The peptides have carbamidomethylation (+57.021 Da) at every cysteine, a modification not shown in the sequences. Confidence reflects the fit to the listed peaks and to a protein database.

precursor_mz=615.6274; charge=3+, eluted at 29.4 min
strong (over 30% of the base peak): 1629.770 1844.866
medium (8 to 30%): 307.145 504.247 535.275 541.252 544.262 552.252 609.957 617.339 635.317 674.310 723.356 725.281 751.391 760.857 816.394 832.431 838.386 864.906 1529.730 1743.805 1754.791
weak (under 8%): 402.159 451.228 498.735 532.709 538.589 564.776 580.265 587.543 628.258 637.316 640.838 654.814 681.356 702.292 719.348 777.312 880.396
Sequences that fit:
1. TNADHWIKDETVGACK	0.90
Theoretical neutral mass: 1843.8523 Da; Matched intensity: 52%; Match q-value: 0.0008; Order not fixed by the main ion series: A3-D4, H5-I7, K8-D9, T11-A14, C15-K16
Peak labels:
  307.15 y2
  635.32 y6
  504.25 y9²⁺
  1629.77 y14
  1743.81 y15
  402.16 b4
  838.39 b7
  541.25 b9²⁺
  760.86 b14-H2O²⁺
  609.96 parent-NH3³⁺
  1844.87 parent
  552.25 internal DHWI

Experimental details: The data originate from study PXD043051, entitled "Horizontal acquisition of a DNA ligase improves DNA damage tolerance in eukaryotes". The sample was taken from Adineta vaga. Sample conditions: material: whole animal soluble protein extract. The digestion used trypsin. The mass spectrometer used for acquisition was timsTOF Pro.